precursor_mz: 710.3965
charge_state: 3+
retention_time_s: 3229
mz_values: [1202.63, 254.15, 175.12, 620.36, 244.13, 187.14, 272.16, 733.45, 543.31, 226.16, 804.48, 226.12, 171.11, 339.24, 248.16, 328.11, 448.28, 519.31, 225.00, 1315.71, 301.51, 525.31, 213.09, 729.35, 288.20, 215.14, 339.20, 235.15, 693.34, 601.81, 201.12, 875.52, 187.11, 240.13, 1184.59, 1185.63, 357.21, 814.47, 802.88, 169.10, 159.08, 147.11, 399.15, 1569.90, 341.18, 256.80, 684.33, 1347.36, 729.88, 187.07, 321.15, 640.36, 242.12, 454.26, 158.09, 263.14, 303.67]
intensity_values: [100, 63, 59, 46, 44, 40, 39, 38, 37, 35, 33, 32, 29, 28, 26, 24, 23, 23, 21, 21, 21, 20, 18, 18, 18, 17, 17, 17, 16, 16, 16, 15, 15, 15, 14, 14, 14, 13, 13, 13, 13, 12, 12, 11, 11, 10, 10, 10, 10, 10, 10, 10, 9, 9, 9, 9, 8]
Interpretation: LGTLSVDKLPDDAALTASLTK
Confidence: confident
Also possible: nothing close
Formula: C93H161N23O33
Error: +2.3 ppm
Share of listed intensity explained: 61%
Bond coverage: 12 of 20
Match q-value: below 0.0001
Neutral mass: 2128.168 Da
Order not fixed by the main ion series: L1-G2, L4-K8, P10-D12, S18-L19
Ions assigned:
* 147.11 = y_1
* 159.08 = internal GT
* 169.10 = internal SV-H2O
* 171.11 = b_2
* 187.07 = internal DA
* 187.11 = internal SV
* 187.14 = internal TL-CO
* 201.12 = internal LS
* 213.09 = internal PD
* 215.14 = internal TL
* 244.13 = internal DK
* 248.16 = y_2
* 254.15 = b_3-H2O
* 272.16 = b_3
* 328.11 = internal PDD
* 339.24 = internal KLP
* 357.21 = internal DKL
* 399.15 = internal PDDA
* 448.28 = y_4
* 454.26 = b_5-H2O
* 519.31 = y_5
* 601.81 = y_12 2+
* 620.36 = y_6
* 733.45 = y_7
* 804.48 = y_8
* 814.47 = b_8
* 875.52 = y_9
* 1202.63 = y_12
* 1315.71 = y_13

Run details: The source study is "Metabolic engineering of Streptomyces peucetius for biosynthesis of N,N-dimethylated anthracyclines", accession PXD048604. Organism of origin: Streptomyces peucetius subsp. caesius. The industrial Streptomyces peucetius strain G001 was engineered with aclarubicin and rhodomycin pathway genes and a dnrS deletion to produce N,N-dimethylated anthracyclines. Label-free quantitative proteomics of the engineered strain MAG304, grown in E1 medium and harvested after 2, 3 or 4 days, was used to check whether the P450 DoxA is abundant enough. The proteins underwent trypsin digestion. For these measurements the instrument was Q Exactive HF and fragmentation was done by HCD.